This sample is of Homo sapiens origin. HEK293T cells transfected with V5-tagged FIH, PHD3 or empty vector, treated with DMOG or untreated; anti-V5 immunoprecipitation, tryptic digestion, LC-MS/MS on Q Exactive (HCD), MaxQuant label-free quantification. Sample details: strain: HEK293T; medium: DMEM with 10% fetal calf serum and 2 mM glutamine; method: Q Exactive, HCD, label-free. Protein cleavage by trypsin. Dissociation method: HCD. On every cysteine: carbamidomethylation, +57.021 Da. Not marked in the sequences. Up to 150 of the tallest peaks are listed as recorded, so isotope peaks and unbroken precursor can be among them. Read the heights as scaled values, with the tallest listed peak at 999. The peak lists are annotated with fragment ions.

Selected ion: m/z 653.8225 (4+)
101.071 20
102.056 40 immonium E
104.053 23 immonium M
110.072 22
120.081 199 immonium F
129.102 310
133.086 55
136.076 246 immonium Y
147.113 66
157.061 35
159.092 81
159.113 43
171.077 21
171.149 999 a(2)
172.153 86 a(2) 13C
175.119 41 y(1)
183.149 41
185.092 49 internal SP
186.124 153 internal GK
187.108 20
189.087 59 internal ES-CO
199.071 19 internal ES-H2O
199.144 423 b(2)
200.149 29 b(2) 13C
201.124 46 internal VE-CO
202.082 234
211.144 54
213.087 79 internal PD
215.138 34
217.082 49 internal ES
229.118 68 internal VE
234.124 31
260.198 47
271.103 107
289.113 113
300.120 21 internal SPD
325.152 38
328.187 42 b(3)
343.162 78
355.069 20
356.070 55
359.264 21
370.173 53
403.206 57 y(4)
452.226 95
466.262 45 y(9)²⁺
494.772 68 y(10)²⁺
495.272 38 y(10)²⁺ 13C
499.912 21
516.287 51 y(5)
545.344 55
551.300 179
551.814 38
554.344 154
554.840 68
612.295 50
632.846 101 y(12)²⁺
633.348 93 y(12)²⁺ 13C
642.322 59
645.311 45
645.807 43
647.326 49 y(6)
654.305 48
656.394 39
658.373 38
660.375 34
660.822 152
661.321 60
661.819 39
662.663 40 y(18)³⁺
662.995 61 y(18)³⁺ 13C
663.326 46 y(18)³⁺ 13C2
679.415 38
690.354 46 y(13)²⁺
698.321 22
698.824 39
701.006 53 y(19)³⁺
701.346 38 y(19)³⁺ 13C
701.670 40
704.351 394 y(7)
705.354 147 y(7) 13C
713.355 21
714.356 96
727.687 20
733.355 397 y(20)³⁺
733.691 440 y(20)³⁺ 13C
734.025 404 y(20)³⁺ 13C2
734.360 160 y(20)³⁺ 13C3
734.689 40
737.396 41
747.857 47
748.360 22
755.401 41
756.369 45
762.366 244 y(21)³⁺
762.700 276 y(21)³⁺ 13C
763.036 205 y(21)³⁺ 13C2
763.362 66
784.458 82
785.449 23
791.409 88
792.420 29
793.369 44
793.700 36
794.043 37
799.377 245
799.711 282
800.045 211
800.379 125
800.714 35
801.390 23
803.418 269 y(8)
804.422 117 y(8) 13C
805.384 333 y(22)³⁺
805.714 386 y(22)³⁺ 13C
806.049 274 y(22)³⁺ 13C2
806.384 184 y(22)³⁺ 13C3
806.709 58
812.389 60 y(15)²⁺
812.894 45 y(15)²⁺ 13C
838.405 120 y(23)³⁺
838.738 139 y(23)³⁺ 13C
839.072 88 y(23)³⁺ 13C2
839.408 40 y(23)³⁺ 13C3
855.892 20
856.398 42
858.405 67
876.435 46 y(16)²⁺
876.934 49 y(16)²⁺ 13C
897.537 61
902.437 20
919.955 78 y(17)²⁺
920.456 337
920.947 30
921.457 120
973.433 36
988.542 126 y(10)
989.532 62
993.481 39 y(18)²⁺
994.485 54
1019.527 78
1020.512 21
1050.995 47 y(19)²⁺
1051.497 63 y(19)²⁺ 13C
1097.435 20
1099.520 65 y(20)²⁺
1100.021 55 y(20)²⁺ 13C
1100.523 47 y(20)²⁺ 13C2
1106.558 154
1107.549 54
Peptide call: VVESPDFSKDEDYLGKVGMLNGGR
Conf.: firm
Modifications: none; Intensity explained: 60%; Source protein: SEC23-interacting protein (SEC23IP, Q9Y6Y8); Neutral mass: 2611.261 Da; Stretches of unproven order: D10-E11, Y13-L14, N21-G23